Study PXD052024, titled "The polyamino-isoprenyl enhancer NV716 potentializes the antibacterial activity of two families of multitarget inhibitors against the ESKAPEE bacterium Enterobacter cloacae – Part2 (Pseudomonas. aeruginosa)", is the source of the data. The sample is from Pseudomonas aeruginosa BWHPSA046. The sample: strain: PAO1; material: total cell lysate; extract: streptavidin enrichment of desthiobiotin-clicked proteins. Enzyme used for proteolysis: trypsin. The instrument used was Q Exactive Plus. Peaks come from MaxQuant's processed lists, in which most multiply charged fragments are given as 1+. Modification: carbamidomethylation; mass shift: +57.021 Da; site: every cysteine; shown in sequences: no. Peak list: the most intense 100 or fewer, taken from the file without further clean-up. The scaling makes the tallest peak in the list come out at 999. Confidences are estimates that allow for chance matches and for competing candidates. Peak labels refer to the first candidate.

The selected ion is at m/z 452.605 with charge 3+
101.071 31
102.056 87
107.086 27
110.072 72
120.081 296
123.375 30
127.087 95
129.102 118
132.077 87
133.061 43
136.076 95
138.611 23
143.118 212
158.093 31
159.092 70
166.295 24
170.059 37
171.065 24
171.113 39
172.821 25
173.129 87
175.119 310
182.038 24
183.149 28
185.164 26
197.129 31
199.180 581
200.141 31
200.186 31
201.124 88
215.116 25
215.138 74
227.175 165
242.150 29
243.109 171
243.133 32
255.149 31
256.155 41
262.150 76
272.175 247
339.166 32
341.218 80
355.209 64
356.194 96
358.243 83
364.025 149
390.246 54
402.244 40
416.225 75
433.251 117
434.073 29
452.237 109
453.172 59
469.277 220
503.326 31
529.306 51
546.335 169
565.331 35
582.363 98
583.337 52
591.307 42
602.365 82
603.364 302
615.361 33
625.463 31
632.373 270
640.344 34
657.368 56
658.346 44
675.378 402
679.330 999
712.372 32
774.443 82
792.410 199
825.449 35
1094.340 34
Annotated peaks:
  175.119 y1 +R
  262.150 y2 +S
  433.251 y3 +K(+43.01)
  546.335 y4 +L
  675.378 y5 +E
  774.443 y6 +V
  227.175 b2 +II
  341.218 b3 +N
  469.277 b4 +Q
  582.363 b5 +L
  158.093 y1-NH3
  416.225 y3-NH3
  529.306 y4-NH3
  657.368 y5-H2O
  658.346 y5-NH3
  565.331 b5-NH3
  199.180 a2
  356.194 int(INQ)
  101.071 imm Q
  102.056 imm E
Candidate peptides:
1) IINQLVELK(+43.01)SR, probability 0.90
Modified residues: carbamylation on K9
Formula: C59H106N18O18
Calculated mass: 1354.7932 Da
Intensity explained: 35%
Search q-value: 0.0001